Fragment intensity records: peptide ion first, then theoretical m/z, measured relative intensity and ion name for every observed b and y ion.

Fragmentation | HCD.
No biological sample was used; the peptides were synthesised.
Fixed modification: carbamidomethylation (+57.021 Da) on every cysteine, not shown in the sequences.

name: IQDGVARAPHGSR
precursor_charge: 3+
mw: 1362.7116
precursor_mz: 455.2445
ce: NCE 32
       m/e      Abund      label
  175.1190         16         y1
  242.1499          9         b2
  262.1510          5         y2
  426.2334         12       y8++
  504.2783         73      y10++
  513.2667          5         b5
  553.2841         15         y5
  561.7917        100      y11++
  625.8210         82      y12++

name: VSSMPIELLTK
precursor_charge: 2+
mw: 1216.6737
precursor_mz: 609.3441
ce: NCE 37
       m/e      Abund      label
  147.1128         52         y1
  187.1077         35         b2
  248.1605         31         y2
  274.1397         29         b3
  361.2445         32         y3
  407.2577         55       y7++
  474.3286         30         y4
  603.3712         30         y5
  716.4553         15         y6
  813.5081        100         y7
 1031.5806         14         y9
 1118.6125         15        y10

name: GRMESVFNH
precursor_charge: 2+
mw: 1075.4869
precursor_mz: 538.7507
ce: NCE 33
       m/e      Abund      label
  156.0768        100         y1
  270.1197         14         y2
  417.1881          4         y3
  474.2129          5         b4
  561.2449          6         b5
  660.3134         20         b6
  807.3818         22         b7
  921.4247         52         b8

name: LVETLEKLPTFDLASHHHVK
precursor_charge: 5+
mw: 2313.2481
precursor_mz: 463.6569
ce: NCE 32
       m/e      Abund      label
  147.1128          9         y1
  213.1598        100         b2
  246.1812          4         y2
  329.1826          4       y5++
  342.2024          2         b3
  372.6986          8       y6++
  383.2401          6         y3
  408.2172         13       y7++
  443.2500          3         b4
  463.5739          2     y12+++
  463.7815         27       b8++
  464.7592         13       y8++
  520.2991          9         y4
  522.2727         13       y9++
  595.8069          7      y10++
  657.3580          3         y5
  658.3583          2     y17+++
  694.8571          4      y12++
  744.3900          7         y6
  751.3992          1      y13++
  813.4716          7         b7
  815.4271          5         y7
  926.5557          4         b8

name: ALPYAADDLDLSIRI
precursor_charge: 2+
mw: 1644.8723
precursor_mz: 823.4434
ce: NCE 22
       m/e      Abund      label
  185.1284          1         b2
  282.1812          1         b3
  288.2030          3         y2
  401.2871          1         y3
  445.2445          1         b4
  488.3191          3         y4
  516.2817          3         b5
  587.3188          2         b6
  601.4032          2         y5
  716.4301          2         y6
  731.3828        100      y13++
  757.8961          2      b14++
  787.9249          1      y14++
  829.5142          1         y7
  944.5411          2         y8
 1059.5681          4         y9
 1130.6052          6        y10
 1158.5677          1        b11
 1201.6423          5        y11
 1364.7056          2        y12
 1461.7584          2        y13

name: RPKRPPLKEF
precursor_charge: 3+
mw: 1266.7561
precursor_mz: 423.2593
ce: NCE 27
       m/e      Abund      label
  166.0863         44         y1
  254.1611          1         b2
  269.6823         13       b4++
  295.1288          2         y2
  365.7103          5       y6++
  366.7350          1       b6++
  487.3245         74       b8++
  538.3572         16         b4
  551.8458        100       b9++
  556.3348         12       y9++
  633.3607          1         y5
  730.4134          8         y6
 1111.6622          1         y9

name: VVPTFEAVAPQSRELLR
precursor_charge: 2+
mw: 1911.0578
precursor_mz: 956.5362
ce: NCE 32
       m/e      Abund      label
  175.1190         42         y1
  199.1441          3         b2
  288.2030          2         y2
  401.2871         14         y3
  535.3093          8       y9++
  620.3621         30      y11++
  744.3926          9         b7
  758.4175          4      y13++
  843.4611          2         b8
  857.4678        100      y15++
  907.0020          9      y16++
  914.4982          3         b9
  998.5742          4         y8
 1069.6113         12         y9
 1239.7168          2        y11
 1737.9534          3        b16